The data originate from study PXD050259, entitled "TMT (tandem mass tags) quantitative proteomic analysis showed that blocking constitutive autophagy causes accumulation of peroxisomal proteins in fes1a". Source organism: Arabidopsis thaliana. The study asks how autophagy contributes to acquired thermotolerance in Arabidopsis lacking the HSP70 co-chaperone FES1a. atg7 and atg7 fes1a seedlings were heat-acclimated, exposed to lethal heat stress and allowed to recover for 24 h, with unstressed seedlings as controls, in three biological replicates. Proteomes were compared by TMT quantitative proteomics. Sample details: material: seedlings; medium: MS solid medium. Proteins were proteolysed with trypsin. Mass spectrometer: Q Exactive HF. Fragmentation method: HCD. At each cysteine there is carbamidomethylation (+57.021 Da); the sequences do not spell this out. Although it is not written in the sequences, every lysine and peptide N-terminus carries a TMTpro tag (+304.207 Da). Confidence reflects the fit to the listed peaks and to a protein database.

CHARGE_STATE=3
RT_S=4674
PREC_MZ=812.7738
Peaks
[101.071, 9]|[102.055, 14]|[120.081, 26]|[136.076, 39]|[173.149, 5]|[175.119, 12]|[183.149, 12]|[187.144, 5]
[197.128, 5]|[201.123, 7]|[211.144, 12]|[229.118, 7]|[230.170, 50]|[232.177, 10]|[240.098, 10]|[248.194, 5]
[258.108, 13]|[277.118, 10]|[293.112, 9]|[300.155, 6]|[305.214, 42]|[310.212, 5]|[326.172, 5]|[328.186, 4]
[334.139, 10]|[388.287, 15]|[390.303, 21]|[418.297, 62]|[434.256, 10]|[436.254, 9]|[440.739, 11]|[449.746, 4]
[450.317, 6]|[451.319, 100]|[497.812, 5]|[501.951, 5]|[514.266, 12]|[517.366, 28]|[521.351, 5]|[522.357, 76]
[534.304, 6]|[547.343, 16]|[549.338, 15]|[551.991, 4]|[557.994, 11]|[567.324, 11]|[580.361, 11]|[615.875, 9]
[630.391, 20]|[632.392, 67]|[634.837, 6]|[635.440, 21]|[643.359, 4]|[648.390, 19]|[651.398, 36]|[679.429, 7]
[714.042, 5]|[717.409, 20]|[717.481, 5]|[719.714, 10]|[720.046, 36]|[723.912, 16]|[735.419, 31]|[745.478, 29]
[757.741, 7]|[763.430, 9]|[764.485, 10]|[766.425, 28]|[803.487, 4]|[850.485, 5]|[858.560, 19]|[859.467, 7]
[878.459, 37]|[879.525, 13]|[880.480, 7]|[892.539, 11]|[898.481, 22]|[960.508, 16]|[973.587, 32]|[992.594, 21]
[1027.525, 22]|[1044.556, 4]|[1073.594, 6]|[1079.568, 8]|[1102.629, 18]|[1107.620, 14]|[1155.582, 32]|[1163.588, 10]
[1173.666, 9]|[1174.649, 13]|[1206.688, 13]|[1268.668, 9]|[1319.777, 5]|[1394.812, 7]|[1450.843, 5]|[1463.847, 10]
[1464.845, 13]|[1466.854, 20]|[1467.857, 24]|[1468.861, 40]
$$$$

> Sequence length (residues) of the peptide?
Residue count: 16.

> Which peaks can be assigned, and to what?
{"y1": 451.319, "y2": 522.357, "intact tag": 305.214, "Y immonium": 136.076, "b7": 1155.582, "b4": 735.419, "F immonium": 120.081, "b6": 1027.525, "b5": 898.481, "y3": 635.440, "b4-H2O": 717.409, "b3": 648.390, "b2": 547.343, "E immonium": 102.055, "int. EGA": 258.108, "y6": 892.539, "y4": 764.485, "int. FEG": 334.139, "int. EGA-H2O": 240.098, "b1": 434.256, "b8": 1268.668, "Q immonium": 101.071}

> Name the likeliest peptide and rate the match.
ELTSYEQIFEGAELAK
Probability correct: 99%
Likely co-fragmented peptide: LVDLLDEAK/2 at m/z 812.49, with b2 517.366, b3 632.392, y3 651.398, b4 745.478, y4 766.425, b5 858.560, b6 973.587, y6 992.594, b7 1102.629, y7 1107.620, b8 1173.666, y8 1206.688